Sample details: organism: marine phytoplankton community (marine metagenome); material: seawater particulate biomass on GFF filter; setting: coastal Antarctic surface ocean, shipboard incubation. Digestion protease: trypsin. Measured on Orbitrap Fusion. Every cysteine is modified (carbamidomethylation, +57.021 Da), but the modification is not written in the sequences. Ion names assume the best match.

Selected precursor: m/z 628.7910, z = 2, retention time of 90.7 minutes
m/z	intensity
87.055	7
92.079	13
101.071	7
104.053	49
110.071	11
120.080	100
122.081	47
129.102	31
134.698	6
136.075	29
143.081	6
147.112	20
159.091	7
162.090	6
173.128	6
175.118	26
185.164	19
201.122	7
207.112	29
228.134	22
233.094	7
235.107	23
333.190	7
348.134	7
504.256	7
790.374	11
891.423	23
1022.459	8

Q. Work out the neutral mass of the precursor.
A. Neutral mass = 2 × (m/z − 1.00728) = 1255.567 Da.

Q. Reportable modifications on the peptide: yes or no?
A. Negative.

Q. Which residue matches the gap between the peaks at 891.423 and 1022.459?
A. gap=131.036; residue=methionine (M); residue mass=131.040

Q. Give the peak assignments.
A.
147.112: y1
333.190: y2
504.256: y4
790.374: y7
891.423: y8
1022.459: y9
235.107: b2
129.102: y1-H2O
348.134: b3-H2O
207.112: a2
233.094: internal MT
87.055: N immonium
101.071: Q immonium
104.053: M immonium
120.080: F immonium
159.091: W immonium

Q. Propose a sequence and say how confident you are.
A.
1) FSMTGQTGNWK [very strong]

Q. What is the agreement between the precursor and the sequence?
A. Calc. m/z 628.7901, error +1.5 ppm.

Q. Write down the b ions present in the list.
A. b2.

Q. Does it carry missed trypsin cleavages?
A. No missed cleavages.

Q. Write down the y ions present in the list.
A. y1, y2, y4, y7, y8 and y9.